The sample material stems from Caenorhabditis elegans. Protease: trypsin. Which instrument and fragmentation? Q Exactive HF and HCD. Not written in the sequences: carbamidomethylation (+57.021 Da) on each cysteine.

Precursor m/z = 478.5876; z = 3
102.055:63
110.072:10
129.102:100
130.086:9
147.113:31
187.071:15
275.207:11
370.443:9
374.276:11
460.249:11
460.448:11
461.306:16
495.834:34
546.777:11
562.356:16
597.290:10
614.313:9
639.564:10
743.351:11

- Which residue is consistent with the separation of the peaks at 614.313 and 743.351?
  It works out to 129.038, which fits glutamate (E) (residue mass 129.043).

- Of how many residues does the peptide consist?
  It has 13 residues.

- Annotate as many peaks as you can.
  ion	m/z
immonium E	102.055
y1-H2O	129.102
y1-NH3	130.086
y1	147.113
y2	275.207
y3	374.276
y4	461.306
y5	562.356
b6-NH3	597.290
b6	614.313
b7	743.351

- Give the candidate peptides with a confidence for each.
  KLDAEGEETSVKK [very strong, 99%]

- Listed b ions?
  b6 and b7.